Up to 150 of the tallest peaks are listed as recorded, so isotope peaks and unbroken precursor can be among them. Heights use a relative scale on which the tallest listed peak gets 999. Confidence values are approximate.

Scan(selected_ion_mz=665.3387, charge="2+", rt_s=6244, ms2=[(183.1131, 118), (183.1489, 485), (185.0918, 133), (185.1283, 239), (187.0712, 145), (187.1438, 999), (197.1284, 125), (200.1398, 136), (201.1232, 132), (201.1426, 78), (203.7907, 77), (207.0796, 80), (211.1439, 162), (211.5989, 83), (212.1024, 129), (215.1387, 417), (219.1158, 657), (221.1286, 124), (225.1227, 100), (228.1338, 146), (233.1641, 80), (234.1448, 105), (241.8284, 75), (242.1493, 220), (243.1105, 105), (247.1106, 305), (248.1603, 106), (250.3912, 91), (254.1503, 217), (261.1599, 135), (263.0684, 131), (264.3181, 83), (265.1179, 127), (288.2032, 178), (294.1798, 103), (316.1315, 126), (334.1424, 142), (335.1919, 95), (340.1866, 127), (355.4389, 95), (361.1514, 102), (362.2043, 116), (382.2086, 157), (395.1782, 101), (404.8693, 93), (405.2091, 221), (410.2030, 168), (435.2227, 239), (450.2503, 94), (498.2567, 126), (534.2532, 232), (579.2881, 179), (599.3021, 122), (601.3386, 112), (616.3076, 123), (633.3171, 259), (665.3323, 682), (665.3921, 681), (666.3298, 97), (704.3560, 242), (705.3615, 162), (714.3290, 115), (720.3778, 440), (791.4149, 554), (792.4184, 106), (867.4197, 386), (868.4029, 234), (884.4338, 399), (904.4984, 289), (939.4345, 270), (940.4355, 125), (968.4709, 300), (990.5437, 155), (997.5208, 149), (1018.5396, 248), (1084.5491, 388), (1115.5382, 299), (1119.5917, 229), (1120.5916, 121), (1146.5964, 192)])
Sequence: TLFTYAVEGGGSK
Conf.: 99%
Explained intensity: 25%; Species: Chlorobaculum tepidum; Cleavage: one end was not made by the enzyme
Ions assigned:
187.1438,a2
197.1284,b2-H2O
215.1387,b2
234.1448,y2
362.2043,b3
405.2091,y5
435.2227,int. TYAV
534.2532,y6
633.3171,y7
704.3560,y8
705.3615,y8 isotope
867.4197,y9
968.4709,y10
1115.5382,y11

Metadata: organism=Chlorobaculum tepidum TLS. Digestion of the proteins employed trypsin. These are HCD spectra.